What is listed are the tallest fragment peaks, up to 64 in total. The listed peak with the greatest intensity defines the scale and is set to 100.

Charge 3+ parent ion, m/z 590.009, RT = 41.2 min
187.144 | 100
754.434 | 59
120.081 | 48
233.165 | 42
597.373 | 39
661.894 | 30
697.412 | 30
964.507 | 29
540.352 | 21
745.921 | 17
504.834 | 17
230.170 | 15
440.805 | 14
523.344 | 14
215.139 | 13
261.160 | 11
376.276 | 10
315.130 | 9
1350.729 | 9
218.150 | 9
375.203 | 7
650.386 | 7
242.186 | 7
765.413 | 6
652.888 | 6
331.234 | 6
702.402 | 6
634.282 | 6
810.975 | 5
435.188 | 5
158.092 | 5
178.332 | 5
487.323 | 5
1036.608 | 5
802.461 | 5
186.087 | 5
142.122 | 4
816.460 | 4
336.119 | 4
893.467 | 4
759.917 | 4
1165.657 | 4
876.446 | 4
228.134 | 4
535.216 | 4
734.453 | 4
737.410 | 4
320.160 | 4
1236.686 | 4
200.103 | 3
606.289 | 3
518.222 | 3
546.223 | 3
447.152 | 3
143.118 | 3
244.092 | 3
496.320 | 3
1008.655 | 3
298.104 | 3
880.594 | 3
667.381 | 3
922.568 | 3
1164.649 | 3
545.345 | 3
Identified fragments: 376.276 = y1; 523.344 = y2; 880.594 = y3; 440.805 = y3++; 1008.655 = y4; 504.834 = y4++; 540.352 = y5++; 597.373 = y6++; 661.894 = y7++; 697.412 = y8++; 754.434 = y9++; 810.975 = y10++; 261.160 = b2; 375.203 = b3; 496.320 = y4-NH3++; 652.888 = y7-H2O++; 745.921 = y9-NH3++; 802.461 = y10-NH3++; 233.165 = a2; 158.092 = NA-CO internal; 186.087 = NA internal; 200.103 = AQ internal; 228.134 = LN internal; 244.092 = EN internal; 315.130 = NAE internal; 120.081 = imm. F; 230.170 = tag ion
Suggested sequence: FLNAENAQK[TMT6plex]FK[TMT6plex] - confident, 99%
Chemical formula: C76[13C]8H132N18[15N]2O21
Matched intensity: 59%
Bonds covered: 10 of 10
Protein match: Ran-specific GTPase-activating protein (RANBP1, P43487)
Protein's organism: Homo sapiens
Observed mass: 1767.005 Da
Order taken from the database: none

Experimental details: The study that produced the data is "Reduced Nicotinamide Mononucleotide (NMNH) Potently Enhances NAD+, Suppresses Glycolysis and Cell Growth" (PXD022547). Biological source: Homo sapiens. Sample conditions: material: cultured cells. Proteolytic enzyme: trypsin. Mass spectrometer Orbitrap Fusion Lumos, fragmentation HCD.